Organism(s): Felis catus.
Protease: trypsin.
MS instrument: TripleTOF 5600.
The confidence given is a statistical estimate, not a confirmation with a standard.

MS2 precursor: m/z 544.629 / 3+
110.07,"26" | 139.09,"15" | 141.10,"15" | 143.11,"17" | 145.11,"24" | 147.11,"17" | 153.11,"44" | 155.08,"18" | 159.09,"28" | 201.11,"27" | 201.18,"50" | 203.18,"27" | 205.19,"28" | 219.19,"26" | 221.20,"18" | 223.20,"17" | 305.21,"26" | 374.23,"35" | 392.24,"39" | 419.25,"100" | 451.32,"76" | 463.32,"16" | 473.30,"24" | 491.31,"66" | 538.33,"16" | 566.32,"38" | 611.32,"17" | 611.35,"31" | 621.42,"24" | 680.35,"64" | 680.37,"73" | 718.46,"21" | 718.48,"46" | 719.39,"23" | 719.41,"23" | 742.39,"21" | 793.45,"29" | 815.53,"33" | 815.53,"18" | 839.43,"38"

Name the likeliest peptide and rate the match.
(+304.21)-NFNLPMC(+57.02)K(+304.21) [high, 99%]

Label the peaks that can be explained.
451.32 is y1 | 611.35 is y2 | 742.39 is y3 | 839.43 is y4 | 419.25 is b1 | 566.32 is b2 | 680.37 is b3 | 793.45 is b4 | 538.33 is a2 | 305.21 is tag ion

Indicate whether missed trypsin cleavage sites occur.
Zero.

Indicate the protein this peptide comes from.
Succinyl-CoA:3-ketoacid-coenzyme A transferase (OXCT1, A0ABI7Z1F6), residues 229 to 236.

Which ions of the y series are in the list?
y1, y2, y3 and y4.

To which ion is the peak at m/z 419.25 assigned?
m/z 419.25 represents b1, namely the first residue (N), charge 1+.